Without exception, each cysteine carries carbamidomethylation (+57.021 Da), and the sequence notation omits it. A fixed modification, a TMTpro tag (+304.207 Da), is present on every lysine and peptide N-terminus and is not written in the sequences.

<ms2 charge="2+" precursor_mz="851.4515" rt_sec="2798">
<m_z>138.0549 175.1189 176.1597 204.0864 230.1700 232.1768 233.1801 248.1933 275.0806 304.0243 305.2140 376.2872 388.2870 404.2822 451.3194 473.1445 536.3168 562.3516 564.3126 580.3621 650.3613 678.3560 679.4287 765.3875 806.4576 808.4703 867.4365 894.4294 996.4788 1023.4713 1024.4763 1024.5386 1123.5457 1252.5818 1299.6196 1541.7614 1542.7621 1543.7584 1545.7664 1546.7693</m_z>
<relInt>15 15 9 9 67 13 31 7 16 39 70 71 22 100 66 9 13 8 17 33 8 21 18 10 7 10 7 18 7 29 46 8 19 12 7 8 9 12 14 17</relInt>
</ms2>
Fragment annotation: 451.3194 [y1 +K] | 580.3621 [y2 +E] | 679.4287 [y3 +V] | 808.4703 [y4 +E] | 1024.5386 [y6 +SE] | 404.2822 [b1 +V] | 564.3126 [b2 +C] | 678.3560 [b3 +N] | 765.3875 [b4 +S] | 894.4294 [b5 +E] | 1023.4713 [b6 +E] | 562.3516 [y2-H2O] | 376.2872 [a1] | 536.3168 [a2] | 650.3613 [a3] | 275.0806 [CN internal] | 305.2140 [intact tag]
What it could be:
* VCNSEEVEK: 0.99
Chemical formula: C59[13C]14H122N14[15N]4O25S
Monoisotopic mass: 1700.8900 Da
Precursor mass error: -0.9 ppm
Share of listed intensity explained: 56%
Bonds covered: 8 of 8
Protein: D-beta-hydroxybutyrate dehydrogenase, mitochondrial (Bdh1, P29147)
Position in protein: 114-122
Measured neutral mass: 1700.888 Da
Termini: one end was not made by the enzyme
Order not fixed by the main ion series: none

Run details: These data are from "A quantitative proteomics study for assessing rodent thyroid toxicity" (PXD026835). The sample material stems from Rattus norvegicus. Protease used: trypsin. Recorded with HCD fragmentation (instrument: Q Exactive HF).